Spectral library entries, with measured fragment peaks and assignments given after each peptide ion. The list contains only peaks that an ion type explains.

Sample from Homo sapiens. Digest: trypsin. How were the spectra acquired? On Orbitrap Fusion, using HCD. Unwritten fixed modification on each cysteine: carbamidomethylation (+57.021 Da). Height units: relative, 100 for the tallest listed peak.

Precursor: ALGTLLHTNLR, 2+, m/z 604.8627
86.097 100 immonium L/I
87.056 6 immonium N
110.072 24 immonium H
157.134 39 a2
175.120 19 y1
185.129 20 b2
215.140 5 int(TL)
242.151 7 b3
251.152 5 int(LH)
254.151 8 int(LGT-H2O)
272.163 8 int(LGT)
320.681 8 y5++
325.189 10 b4-H2O
343.200 11 b4
377.226 6 y6++
402.248 6 y3
433.765 6 y7++
438.272 8 b5-H2O
484.290 7 y8++
503.297 22 y4
512.802 24 y9++
569.346 11 y10++
640.355 59 y5
753.441 45 y6
866.528 22 y7
967.568 6 y8
1024.596 41 y9
Posterior probability: 99%

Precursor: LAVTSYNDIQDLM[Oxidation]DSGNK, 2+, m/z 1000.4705
147.113 52 y1
157.134 23 a2
185.130 100 b2
201.124 36 int(VT)
284.198 40 b3
385.243 24 b4
405.209 47 y4
454.268 21 b5-H2O
520.239 49 y5
667.280 44 y6
716.362 22 y7-CH4SO
780.358 48 y7
831.385 24 y8-CH4SO
864.413 26 b8
895.391 53 y8
968.470 37 prec-CH4SO++
991.471 30 prec-H2O++
991.956 28 prec-NH3++
1006.427 38 y9-NH3
1023.449 90 y9
1136.525 64 y10
1202.565 25 b11-H2O
1251.559 52 y11
1301.597 63 y12-CH4SO
1365.598 68 y12
1528.672 52 y13
1615.699 58 y14
1716.749 34 y15
Posterior probability: 99%

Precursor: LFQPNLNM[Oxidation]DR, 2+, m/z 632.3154
101.072 63 immonium Q
120.081 100 immonium F
175.120 25 y1
233.166 44 a2
261.161 22 b2
373.191 7 int(FQP)
389.221 7 b3
438.209 16 y7++
493.232 25 y8-H2O++
551.227 15 y4
778.355 10 y6
811.408 72 y7-CH4SO
875.407 89 y7
939.470 8 y8-CH4SO
986.441 7 y8-NH3
1003.461 8 y8
Posterior probability: 99%

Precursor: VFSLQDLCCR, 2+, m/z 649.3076
101.072 24 immonium Q
120.081 95 immonium F
175.120 34 y1
219.150 65 a2
247.146 33 b2
316.167 24 b3-H2O
334.178 19 b3
335.150 7 y2
495.179 16 y3
608.266 35 y4
723.292 52 y5
834.317 14 y6-NH3
851.352 65 y6
964.434 29 y7
1051.468 100 y8
1198.536 8 y9
Posterior probability: 99%

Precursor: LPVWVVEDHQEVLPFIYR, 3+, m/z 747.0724
159.092 16 immonium W
175.120 14 y1
183.150 30 a2
211.145 47 b2
310.214 16 b3
383.209 23 int(PVW)
695.392 100 y5
709.374 15 y17+++
773.401 17 y12++
808.477 40 y6
822.925 39 y13++
872.458 40 y14++
907.541 38 y7
956.992 15 y15-NH3++
965.502 91 y15++
1015.034 34 y16++
1036.584 58 y8
1164.647 33 y9
1301.698 17 y10
Posterior probability: 99%

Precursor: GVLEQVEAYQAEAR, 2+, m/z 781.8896
129.103 100 a2
136.076 33 immonium Y
175.120 42 y1
246.157 38 y2
270.183 29 b3
737.360 37 y6
772.888 67 prec-H2O++
773.380 88 prec-NH3++
808.398 53 y7
937.433 97 y8
1036.512 66 y9
1146.544 34 y10-H2O
1164.563 37 y10
1293.609 29 y11
Posterior probability: 90%